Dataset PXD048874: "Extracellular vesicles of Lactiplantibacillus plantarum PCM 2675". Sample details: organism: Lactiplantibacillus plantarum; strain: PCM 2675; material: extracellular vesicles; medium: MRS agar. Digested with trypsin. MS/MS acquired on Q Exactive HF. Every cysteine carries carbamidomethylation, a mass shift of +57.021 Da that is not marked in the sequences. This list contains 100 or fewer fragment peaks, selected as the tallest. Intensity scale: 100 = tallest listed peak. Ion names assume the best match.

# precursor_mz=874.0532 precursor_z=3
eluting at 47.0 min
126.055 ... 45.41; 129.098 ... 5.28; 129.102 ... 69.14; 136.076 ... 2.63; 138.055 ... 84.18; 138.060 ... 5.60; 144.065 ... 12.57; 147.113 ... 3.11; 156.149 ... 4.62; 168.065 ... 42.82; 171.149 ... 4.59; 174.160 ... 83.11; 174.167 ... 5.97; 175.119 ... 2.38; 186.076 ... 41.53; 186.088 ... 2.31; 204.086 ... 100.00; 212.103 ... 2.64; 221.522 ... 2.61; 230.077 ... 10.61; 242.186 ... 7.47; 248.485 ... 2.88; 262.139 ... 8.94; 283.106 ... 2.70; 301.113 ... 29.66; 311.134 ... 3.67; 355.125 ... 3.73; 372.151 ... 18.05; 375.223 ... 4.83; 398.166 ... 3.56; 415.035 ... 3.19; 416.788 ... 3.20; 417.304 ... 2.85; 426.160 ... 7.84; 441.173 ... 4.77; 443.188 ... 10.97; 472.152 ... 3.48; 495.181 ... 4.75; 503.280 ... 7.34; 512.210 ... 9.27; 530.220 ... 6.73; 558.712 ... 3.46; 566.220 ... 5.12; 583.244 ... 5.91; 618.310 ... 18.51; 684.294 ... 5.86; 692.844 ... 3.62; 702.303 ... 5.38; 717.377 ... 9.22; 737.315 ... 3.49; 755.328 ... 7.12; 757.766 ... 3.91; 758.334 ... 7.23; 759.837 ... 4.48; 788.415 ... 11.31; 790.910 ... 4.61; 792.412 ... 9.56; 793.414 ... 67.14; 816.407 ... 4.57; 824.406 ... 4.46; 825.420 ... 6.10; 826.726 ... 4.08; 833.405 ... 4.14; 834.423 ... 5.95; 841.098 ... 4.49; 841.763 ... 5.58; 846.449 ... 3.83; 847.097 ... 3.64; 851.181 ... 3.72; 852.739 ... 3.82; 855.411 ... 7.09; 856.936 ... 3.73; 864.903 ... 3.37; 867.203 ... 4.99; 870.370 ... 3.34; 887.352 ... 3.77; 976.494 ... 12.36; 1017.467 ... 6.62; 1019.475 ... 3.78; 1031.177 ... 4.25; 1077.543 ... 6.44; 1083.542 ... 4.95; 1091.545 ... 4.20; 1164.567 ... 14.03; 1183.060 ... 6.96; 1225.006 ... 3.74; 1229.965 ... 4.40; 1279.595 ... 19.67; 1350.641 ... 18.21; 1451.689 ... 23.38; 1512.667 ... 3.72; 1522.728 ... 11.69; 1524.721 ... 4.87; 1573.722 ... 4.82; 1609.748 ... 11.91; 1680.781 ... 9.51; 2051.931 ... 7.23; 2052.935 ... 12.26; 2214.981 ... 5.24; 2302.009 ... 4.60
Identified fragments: 147.113 y1+ +K, 262.139 y2+ +D, 375.223 y3+ +L, 503.280 y4+ +Q, 618.310 y5+ +D, 717.377 y6+ +V, 788.415 y7+ +A, 976.494 y9+ +TS, 1077.543 y10+ +T, 1164.567 y11+ +S, 1279.595 y12+ +D, 1350.641 y13+ +A, 1451.689 y14+ +T, 1522.728 y15+ +A, 1609.748 y16+ +S, 1680.781 y17+ +A, 230.077 b2+ +DN, 301.113 b3+ +A, 372.151 b4+ +A, 443.188 b5+ +A, 530.220 b6+ +S, 702.303 b8+ +AT, 129.102 y1-H2O+, 283.106 b3-H2O+, 355.125 b4-NH3+, 426.160 b5-NH3+, 512.210 b6-H2O+, 583.244 b7-H2O+, 684.294 b8-H2O+, 755.328 b9-H2O+, 138.055 HexNAc fragment, 144.065 HexNAc fragment, 168.065 HexNAc-2H2O, 186.076 HexNAc-H2O, 204.086 HexNAc, 2051.931 Y0+, 186.088 internal-NA, 2052.935 Y0+ M+1
Sequence: DNAAASATADSTTSAVDQLDK, carrying O-linked sugar of composition HexNAc2Hex1 (+568.212 Da) at an undetermined site (probable)